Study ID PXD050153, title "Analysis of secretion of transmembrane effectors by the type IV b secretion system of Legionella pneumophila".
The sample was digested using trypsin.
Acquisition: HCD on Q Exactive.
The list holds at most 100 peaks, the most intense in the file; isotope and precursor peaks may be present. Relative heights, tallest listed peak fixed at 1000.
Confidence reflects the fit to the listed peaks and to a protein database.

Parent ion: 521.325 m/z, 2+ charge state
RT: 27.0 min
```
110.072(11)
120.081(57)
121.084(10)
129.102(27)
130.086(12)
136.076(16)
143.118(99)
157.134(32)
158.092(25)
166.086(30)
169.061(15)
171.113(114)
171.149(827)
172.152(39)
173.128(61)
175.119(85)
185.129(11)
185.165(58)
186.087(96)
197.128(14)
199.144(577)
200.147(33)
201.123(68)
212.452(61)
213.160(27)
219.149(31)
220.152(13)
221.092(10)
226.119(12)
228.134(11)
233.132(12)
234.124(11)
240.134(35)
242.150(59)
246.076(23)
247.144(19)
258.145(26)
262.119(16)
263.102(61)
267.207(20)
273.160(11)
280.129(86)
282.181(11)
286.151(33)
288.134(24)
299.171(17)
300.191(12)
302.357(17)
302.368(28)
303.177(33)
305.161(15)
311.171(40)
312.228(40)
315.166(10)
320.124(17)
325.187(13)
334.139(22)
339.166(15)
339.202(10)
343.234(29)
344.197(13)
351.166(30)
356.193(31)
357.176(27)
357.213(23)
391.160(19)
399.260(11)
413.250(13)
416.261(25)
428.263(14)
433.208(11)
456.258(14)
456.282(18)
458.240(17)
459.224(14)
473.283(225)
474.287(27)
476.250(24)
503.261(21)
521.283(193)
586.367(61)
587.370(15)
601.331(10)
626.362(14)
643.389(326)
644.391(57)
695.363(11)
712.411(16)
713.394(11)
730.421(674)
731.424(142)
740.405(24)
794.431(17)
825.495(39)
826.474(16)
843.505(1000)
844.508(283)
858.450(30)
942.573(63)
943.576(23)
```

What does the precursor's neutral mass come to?
1040.635 Da, calculated as (m/z − 1.00728) × 2.

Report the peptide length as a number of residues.
10 residues long.

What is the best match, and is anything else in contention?
  VVLSGIGIQR (0.99)

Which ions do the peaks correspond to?
143.12 internal GI-CO; 158.09 y1-NH3; 171.11 internal GI; 171.15 a2; 172.15 a2 13C; 173.13 internal LS-CO; 175.12 y1; 185.17 internal VL-CO; 199.14 b2; 200.15 b2 13C; 201.12 internal LS; 213.16 internal VL; 228.13 internal GIG; 240.13 internal LSG-H2O; 242.15 internal IQ; 258.15 internal LSG; 282.18 internal VLS-H2O; 286.15 y2-NH3; 299.17 internal GIQ; 300.19 internal VLS; 303.18 y2; 312.23 b3; 315.17 internal SGIG; 357.21 internal VLSG; 399.26 b4; 413.25 y8-H2O++; 416.26 y3; 456.26 y4-NH3; 456.28 b5; 473.28 y4; 474.29 y4 13C; 586.37 y5; 587.37 y5 13C; 626.36 y6-NH3; 643.39 y6; 644.39 y6 13C; 712.41 y7-H2O; 713.39 y7-NH3; 730.42 y7; 731.42 y7 13C; 825.50 y8-H2O; 826.47 y8-NH3; 843.51 y8; 844.51 y8 13C; 942.57 y9; 943.58 y9 13C